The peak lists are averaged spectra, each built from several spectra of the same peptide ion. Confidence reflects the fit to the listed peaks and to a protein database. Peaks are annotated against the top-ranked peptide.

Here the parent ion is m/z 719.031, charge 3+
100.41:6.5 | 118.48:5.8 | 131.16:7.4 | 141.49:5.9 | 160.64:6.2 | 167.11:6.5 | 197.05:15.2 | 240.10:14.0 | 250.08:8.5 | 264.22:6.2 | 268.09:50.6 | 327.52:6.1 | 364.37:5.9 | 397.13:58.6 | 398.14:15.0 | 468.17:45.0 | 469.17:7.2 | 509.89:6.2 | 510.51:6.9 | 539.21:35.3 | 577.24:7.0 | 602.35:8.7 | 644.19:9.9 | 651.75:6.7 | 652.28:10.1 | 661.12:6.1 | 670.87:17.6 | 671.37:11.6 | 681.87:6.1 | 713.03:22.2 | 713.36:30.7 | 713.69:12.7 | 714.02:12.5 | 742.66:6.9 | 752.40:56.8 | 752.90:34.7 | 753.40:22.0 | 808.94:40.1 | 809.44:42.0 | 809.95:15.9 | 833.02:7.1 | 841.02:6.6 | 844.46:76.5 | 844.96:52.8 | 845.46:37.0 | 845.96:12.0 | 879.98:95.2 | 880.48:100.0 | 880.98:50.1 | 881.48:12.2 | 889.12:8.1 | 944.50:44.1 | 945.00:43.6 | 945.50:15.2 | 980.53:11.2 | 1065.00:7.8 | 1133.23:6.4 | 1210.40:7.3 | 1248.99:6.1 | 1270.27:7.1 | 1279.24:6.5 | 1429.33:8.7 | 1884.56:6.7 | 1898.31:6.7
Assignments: 509.89 = y8++; 752.40 = y12++; 808.94 = y13++; 844.46 = y14++; 879.98 = y15++; 944.50 = y16++; 268.09 = b2; 397.13 = b3; 468.17 = b4; 539.21 = b5; 652.28 = b6; 671.37 = y5-H2O; 250.08 = b2-H2O; 240.10 = a2; 713.36 = precursor-H2O+++; 398.14 = b3 isotope; 469.17 = b4 isotope
Suggested sequence: E(-18.01)REAALQEEVESLTRVQW [90%]
PTMs: cyclisation to pyroglutamate on E1; Formula: C93H147N27O32; Intensity explained: 45%; Protein match: Pericentrin (Pcnt, P48725); Residues: 1179-1196; Organism: Mus musculus; Order not fixed by the main ion series: E1-R2, Q7-V10, E11-W18

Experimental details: Origin (species): Mus musculus. These are HCD spectra. Fragments were measured at unit resolution, so match them within 0.5 m/z.